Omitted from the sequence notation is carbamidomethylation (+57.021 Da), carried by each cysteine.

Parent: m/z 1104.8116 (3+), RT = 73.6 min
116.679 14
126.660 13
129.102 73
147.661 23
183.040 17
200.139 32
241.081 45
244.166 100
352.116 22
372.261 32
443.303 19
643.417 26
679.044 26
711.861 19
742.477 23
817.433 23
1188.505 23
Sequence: [-17.0265]-QEEEEM[+15.9949]DFRSGSPSDNSGAEEMEVSLAKPK
P(correct): 40%
Also possible: [-17.0265]-QEEEEMDFRSGSPSDNSGAEEM[+15.9949]EVSLAKPK (confidence 20%); something unlisted (confidence 40%)
These differ only in where the modification sits.
Observed mass: 3311.413 Da
Ions assigned for the leading candidate: y2+ 244.166, y3+ 372.261, y4+ 443.303, y6+ 643.417, y7+ 742.477, b2+ 241.081, y1-H2O+ 129.102, b3-H2O+ 352.116, internal-AK 200.139

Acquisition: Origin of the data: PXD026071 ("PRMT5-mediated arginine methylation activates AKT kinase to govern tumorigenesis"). The sample was sourced from Homo sapiens. Enzyme: trypsin. These are HCD spectra acquired on Orbitrap Fusion Lumos.